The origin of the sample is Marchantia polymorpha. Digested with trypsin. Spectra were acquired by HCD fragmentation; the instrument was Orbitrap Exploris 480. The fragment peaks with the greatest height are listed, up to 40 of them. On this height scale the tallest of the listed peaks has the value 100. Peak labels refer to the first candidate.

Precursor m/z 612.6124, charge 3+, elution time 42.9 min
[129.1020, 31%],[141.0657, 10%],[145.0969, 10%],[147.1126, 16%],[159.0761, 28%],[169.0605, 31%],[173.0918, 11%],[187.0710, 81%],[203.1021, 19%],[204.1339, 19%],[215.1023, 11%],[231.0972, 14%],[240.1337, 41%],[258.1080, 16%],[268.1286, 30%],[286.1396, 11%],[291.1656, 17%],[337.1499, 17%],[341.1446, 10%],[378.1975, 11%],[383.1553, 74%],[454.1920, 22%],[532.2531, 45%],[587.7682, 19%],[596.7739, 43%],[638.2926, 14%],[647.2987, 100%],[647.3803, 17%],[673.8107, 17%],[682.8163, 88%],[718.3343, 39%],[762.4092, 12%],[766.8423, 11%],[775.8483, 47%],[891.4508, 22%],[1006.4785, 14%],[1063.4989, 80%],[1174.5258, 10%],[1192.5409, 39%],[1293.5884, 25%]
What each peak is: y12++ = 647.2987 | y13++ = 682.8163 | b2 = 187.0710 | y10 = 1063.4989 | b4-H2O = 383.1553 | y15++ = 775.8483 | y10++ = 532.2531 | y11++ = 596.7739 | y14++ = 718.3343 | y11 = 1192.5409 | y1-H2O = 129.1020 | b2-H2O = 169.0605 | b3-H2O = 268.1286 | a2 = 159.0761 | y12 = 1293.5884 | b5-H2O = 454.1920 | y8 = 891.4508 | internal TE-CO = 203.1021 | y11-H2O++ = 587.7682 | y2 = 204.1339 | y3 = 291.1656 | y6 = 647.3803 | y13-H2O++ = 673.8107 | y1 = 147.1126 | internal DAA = 258.1080 | y12-H2O++ = 638.2926 | y9 = 1006.4785 | internal TE = 231.0972 | y7 = 762.4092 | internal AT = 173.0918 | b3 = 286.1396 | internal VD = 215.1023 | y15-H2O++ = 766.8423 | y4 = 378.1975 | y11-H2O = 1174.5258 | internal AT-CO = 145.0969
Matches: {"EGVDAATEGDEDRLSSGK": "near certain, 99%"}
Molecular formula: C72H118N22O34
Error: -1.5 ppm
Intensity explained: 93%
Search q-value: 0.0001
From protein: Uncharacterized protein (AXG93_4831s1400, A0A176W8N4)